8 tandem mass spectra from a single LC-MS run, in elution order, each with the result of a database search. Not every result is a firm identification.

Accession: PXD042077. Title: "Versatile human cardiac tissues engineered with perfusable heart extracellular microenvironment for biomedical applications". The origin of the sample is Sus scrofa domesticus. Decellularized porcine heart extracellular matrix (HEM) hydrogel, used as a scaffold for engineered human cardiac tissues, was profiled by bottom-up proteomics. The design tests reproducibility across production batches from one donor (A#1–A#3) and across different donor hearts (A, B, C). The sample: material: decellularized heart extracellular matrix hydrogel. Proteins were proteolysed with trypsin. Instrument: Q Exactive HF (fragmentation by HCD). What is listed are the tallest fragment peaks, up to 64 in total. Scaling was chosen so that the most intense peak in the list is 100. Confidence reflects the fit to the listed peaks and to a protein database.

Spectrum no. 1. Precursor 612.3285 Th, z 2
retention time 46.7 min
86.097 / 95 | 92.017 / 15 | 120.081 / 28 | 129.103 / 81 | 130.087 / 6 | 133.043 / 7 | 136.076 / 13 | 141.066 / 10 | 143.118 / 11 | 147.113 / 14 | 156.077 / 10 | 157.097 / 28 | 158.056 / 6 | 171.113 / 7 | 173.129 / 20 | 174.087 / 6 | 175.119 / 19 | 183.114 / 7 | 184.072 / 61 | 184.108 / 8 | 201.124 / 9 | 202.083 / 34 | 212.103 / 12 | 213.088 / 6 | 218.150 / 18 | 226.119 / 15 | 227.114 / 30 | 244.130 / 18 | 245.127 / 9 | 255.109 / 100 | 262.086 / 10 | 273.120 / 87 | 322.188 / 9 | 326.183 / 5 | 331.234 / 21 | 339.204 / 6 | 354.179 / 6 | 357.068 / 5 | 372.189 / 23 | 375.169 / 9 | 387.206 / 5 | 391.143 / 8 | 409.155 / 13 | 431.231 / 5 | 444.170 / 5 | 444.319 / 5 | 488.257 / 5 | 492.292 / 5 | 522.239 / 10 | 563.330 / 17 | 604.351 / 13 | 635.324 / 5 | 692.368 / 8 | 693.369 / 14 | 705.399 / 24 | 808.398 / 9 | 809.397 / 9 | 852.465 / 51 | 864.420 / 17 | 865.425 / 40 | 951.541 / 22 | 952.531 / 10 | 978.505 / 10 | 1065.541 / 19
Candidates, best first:
- (+43.01)-GTAVFTC(+57.02)ILAK: 85%
- something else: 15%
Error: +3.6 ppm; Stretches of unproven order: G1-T2
Peaks accounted for:
- 86.097: imm. L/I
- 120.081: imm. F
- 129.103: y1-H2O
- 130.087: y1-NH3
- 133.043: imm. C(cam)
- 143.118: int(AV-CO)
- 147.113: y1
- 171.113: int(AV)
- 174.087: a2
- 184.072: b2-H2O
- 201.124: y2-NH3
- 202.083: b2
- 218.150: y2
- 245.127: a3
- 255.109: b3-H2O
- 262.086: int(TC(+57.02))
- 273.120: b3
- 331.234: y3
- 354.179: b4-H2O
- 372.189: b4
- 375.169: int(TC(+57.02)I)
- 387.206: int(C(+57.02)IL)
- 391.143: int(FTC(+57.02)-H2O)
- 409.155: int(FTC(+57.02))
- 444.319: y4
- 488.257: int(TC(+57.02)IL)
- 522.239: int(FTC(+57.02)I)
- 604.351: y5
- 705.399: y6
- 852.465: y7
- 951.541: y8

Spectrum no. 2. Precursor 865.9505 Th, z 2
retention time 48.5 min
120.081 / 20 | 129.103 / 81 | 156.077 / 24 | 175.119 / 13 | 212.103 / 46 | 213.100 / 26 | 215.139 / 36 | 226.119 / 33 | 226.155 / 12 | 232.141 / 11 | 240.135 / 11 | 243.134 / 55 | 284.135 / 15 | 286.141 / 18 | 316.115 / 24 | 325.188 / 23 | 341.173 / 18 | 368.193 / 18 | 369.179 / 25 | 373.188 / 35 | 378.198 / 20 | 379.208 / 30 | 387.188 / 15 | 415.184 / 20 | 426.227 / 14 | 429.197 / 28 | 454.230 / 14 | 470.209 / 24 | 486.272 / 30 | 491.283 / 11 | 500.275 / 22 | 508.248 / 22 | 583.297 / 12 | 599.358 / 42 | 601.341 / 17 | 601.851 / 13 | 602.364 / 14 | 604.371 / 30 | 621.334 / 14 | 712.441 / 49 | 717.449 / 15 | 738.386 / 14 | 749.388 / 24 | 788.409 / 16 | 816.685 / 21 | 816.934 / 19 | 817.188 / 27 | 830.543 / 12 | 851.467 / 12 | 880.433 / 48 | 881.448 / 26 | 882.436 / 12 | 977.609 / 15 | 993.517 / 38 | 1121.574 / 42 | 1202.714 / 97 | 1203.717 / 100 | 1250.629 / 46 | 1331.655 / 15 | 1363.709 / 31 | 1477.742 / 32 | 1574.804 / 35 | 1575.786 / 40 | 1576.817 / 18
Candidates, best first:
- (+57.02)-VPNLEQLMQLEFGR: 85%
- something else: 15%
Error: +2.5 ppm; Stretches of unproven order: none
Peaks accounted for:
- 120.081: imm. F
- 129.103: a1
- 175.119: y1
- 226.155: a2
- 232.141: y2
- 325.188: int(PNL)
- 368.193: b3
- 373.188: int(QLM)
- 379.208: y3
- 454.230: int(PNLE)
- 486.272: int(LMQL)
- 508.248: y4
- 621.334: y5
- 738.386: b6
- 749.388: y6
- 851.467: b7
- 880.433: y7
- 993.517: y8
- 1121.574: y9
- 1250.629: y10
- 1363.709: y11
- 1477.742: y12
- 1574.804: y13

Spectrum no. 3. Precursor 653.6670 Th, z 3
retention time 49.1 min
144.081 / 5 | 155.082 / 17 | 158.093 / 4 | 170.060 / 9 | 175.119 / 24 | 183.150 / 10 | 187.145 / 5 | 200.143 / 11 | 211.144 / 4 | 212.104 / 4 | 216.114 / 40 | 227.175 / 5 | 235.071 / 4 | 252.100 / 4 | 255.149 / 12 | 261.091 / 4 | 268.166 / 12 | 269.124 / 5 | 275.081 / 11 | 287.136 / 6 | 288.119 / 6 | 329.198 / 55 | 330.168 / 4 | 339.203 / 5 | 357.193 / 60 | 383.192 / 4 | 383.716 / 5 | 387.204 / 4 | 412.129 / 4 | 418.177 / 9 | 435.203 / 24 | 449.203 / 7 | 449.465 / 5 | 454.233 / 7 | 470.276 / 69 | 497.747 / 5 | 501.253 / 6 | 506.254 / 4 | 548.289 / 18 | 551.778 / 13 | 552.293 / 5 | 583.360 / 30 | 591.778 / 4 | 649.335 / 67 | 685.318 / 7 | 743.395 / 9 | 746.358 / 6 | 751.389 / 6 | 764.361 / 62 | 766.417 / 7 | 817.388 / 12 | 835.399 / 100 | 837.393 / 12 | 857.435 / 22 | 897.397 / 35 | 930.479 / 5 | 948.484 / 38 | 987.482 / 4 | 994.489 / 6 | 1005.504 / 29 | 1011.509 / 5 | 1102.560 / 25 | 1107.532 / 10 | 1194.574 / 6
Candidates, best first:
- (+57.02)-WLLLC(+57.02)NPGLADTIMER: 75%
- something else: 25%
Peaks accounted for:
- 155.082: int(PG)
- 158.093: y1-NH3
- 175.119: y1
- 212.104: int(NP)
- 216.114: a1
- 227.175: int(LL)
- 261.091: int(ME)
- 268.166: int(PGL)
- 269.124: int(NPG)
- 275.081: int(C(+57.02)N)
- 287.136: y2-NH3
- 288.119: int(ADT)
- 329.198: a2
- 330.168: int(DTI)
- 339.203: int(PGLA)
- 357.193: b2
- 387.204: int(LLC(+57.02))
- 418.177: y3-NH3
- 435.203: y3
- 454.233: int(PGLAD)
- 470.276: b3
- 501.253: int(LLC(+57.02)N)
- 548.289: y4
- 551.778: y10++
- 583.360: b4
- 649.335: y5
- 743.395: b5
- 746.358: y6-H2O
- 764.361: y6
- 817.388: y7-H2O
- 835.399: y7
- 857.435: b6
- 930.479: y8-H2O
- 948.484: y8
- 994.489: b8-NH3
- 1005.504: y9
- 1011.509: b8
- 1102.560: y10

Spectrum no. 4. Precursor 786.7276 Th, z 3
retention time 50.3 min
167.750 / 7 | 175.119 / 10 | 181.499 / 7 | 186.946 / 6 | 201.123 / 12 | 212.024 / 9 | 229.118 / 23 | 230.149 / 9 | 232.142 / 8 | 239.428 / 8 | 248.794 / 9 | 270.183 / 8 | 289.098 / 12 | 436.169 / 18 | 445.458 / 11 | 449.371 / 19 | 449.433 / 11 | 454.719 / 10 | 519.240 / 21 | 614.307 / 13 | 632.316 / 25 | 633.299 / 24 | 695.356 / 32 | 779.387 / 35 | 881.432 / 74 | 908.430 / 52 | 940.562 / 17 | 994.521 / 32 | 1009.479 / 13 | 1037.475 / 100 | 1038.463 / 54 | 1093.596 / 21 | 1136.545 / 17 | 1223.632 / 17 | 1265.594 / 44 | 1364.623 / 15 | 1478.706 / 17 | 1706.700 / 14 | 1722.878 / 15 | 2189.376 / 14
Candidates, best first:
- (+57.02)-RFPSSFEEVEVLWC(+57.02)QFLK: 60%
- something else: 40%
Peaks accounted for:
- 201.123: int(EV-CO)
- 229.118: int(EV)
- 289.098: int(C(+57.02)Q)
- 436.169: int(C(+57.02)QF)
- 454.719: b7++
- 519.240: b8++
- 614.307: b5-H2O
- 632.316: b5
- 633.299: b10++
- 695.356: y5
- 779.387: b6
- 881.432: y6
- 908.430: b7
- 994.521: y7
- 1009.479: a8
- 1037.475: b8
- 1093.596: y8
- 1136.545: b9
- 1265.594: b10

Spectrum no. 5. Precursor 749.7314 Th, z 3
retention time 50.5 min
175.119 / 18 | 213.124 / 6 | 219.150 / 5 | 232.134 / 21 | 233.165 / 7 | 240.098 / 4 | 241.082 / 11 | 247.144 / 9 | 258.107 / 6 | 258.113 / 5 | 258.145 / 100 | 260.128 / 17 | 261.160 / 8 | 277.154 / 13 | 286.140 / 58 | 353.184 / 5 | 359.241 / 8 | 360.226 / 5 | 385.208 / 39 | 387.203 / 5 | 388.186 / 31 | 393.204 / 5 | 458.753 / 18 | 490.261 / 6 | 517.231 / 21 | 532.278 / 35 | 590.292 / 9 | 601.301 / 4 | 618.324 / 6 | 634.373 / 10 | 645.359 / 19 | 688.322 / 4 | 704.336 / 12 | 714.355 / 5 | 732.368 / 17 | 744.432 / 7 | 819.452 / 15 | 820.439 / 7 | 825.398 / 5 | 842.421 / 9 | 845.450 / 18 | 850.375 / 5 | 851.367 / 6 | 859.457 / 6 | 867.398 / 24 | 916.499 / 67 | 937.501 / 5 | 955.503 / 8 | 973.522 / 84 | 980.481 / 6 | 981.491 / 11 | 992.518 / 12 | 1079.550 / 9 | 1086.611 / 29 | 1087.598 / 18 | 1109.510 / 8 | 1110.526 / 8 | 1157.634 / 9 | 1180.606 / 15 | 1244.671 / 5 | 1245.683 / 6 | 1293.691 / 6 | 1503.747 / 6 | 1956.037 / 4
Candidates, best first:
- (+57.02)-DIVFLVDGSSALGPANFQAIR: 70%
- something else: 30%
Peaks accounted for:
- 175.119: y1
- 219.150: int(VF-CO)
- 233.165: int(FL-CO)
- 247.144: int(VF)
- 258.145: a2
- 261.160: int(FL)
- 286.140: b2
- 359.241: y3
- 360.226: int(IVF)
- 385.208: b3
- 458.753: y8++
- 532.278: b4
- 634.373: y5
- 645.359: b5
- 744.432: b6
- 819.452: y7
- 859.457: b7
- 916.499: y8
- 973.522: y9
- 1086.611: y10
- 1157.634: y11
- 1244.671: y12
- 1245.683: y12 isotope
- 1503.747: y15

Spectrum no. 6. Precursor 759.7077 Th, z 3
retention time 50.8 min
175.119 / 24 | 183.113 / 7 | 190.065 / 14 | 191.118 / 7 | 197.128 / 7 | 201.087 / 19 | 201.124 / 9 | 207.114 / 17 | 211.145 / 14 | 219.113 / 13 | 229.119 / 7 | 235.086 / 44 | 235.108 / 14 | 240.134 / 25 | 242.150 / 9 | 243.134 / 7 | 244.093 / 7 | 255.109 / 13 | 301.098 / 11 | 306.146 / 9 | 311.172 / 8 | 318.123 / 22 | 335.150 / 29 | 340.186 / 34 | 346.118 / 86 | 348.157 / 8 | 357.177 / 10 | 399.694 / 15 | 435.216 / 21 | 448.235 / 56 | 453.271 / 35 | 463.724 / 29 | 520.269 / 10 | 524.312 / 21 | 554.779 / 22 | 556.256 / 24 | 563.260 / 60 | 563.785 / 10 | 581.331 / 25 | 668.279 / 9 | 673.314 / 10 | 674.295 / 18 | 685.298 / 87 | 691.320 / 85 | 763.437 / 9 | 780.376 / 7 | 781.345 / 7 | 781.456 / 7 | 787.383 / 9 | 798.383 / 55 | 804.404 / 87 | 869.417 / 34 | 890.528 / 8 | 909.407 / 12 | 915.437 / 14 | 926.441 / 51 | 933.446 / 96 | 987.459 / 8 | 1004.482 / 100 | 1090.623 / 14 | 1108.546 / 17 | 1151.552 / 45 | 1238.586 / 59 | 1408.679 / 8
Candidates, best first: no peptide assigned

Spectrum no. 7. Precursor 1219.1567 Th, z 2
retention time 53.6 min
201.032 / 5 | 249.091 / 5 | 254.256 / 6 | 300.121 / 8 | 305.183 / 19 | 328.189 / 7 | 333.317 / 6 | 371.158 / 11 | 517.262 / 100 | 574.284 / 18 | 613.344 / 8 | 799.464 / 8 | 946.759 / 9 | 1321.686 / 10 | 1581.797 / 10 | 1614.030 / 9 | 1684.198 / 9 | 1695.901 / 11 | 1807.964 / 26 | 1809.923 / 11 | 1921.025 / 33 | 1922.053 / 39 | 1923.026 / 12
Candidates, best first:
- DVLATNGVIH(+57.02)FIDELLIPDSAK: 30%
- something else: 70%
Peaks accounted for:
- 300.121: int(PDS)
- 305.183: y3
- 328.189: b3
- 371.158: int(PDSA)
- 517.262: y5
- 1581.797: b14
- 1807.964: b16

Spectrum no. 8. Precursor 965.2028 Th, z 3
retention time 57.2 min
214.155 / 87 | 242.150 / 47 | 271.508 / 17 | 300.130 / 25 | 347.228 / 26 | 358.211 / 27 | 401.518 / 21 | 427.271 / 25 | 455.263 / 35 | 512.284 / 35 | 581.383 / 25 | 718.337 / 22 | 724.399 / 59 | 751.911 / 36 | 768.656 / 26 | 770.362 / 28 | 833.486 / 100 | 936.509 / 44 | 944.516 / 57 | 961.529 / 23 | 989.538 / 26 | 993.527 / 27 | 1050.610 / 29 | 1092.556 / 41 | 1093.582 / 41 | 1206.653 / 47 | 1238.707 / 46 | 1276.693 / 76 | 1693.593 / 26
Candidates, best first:
- (+57.02)-ALGGVGPVDLLVNNAAVALMQPFLEVTK: 40%
- something else: 60%
Peaks accounted for:
- 214.155: a2
- 242.150: b2
- 300.130: int(NNA)
- 347.228: y3
- 358.211: int(PFL)
- 455.263: b5
- 512.284: b6
- 833.486: y7
- 936.509: b10
- 944.516: y8-NH3
- 961.529: y8
- 1092.556: y9
- 1093.582: y20++
- 1276.693: y11